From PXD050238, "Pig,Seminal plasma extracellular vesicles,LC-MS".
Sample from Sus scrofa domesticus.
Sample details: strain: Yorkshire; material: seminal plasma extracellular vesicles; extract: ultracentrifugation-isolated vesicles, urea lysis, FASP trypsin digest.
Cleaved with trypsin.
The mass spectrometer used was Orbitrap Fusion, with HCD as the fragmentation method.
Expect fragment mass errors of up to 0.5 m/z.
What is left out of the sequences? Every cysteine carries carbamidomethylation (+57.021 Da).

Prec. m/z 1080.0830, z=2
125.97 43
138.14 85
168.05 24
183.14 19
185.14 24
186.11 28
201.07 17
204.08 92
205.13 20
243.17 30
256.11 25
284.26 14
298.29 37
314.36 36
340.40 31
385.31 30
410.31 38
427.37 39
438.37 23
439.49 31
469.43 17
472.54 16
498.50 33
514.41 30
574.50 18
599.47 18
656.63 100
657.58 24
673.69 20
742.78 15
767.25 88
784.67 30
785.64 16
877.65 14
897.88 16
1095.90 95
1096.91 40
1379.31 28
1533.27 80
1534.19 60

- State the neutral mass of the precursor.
  2158.151 Da. Working: subtract the proton mass 1.00728 from the m/z, then multiply by 2.

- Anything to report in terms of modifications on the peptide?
  No, none.

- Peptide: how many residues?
  20 residues long.

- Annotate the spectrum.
  b2	185.14
b3	298.29
b4	427.37
y4	472.54
b5	498.50
a6	599.47
y6	656.63
y6 iso1	657.58
y14++	767.25
y7	784.67
y7 iso1	785.64
y8	897.88
y10	1095.90
y10 iso1	1096.91
y14	1533.27
y14 iso1	1534.19

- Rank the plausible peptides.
  * AILEAEPGPWPTLQPSPSIR | secure

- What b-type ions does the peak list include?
  b2, b3, b4 and b5.